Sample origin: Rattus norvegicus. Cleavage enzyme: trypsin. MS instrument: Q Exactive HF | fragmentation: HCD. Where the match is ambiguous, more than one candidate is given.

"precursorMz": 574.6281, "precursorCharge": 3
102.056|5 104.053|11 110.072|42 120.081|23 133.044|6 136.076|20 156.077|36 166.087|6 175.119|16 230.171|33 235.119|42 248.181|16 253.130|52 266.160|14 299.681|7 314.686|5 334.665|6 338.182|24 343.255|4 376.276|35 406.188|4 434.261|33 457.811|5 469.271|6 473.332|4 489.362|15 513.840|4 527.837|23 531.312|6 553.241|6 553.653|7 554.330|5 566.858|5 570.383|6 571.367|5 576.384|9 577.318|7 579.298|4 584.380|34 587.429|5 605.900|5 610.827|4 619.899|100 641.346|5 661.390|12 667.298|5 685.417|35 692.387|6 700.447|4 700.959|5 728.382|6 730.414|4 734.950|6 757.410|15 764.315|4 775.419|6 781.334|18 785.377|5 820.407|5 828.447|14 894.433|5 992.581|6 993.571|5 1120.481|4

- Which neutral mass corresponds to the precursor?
  Subtract 1.00728 from the m/z and multiply the result by 3: 1720.862 Da.

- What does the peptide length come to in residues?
  Length: 13 residues.

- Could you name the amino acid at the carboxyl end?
  Arginine [R].

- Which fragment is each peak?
  - y1, 175.119
- y3, 406.188
- y5, 667.298
- y6, 781.334
- y7, 894.433
- b2, 434.261
- b3, 531.312
- b5, 757.410
- b6, 828.447
- y6-NH3, 764.315
- imm E, 102.056
- imm F, 120.081
- imm C(cam), 133.044
- intact tag, 230.171

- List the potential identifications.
  [+229.1629]-GFPPEAINNFC[+57.0215]AR (99%)

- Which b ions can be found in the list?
  b2, b3, b5 and b6.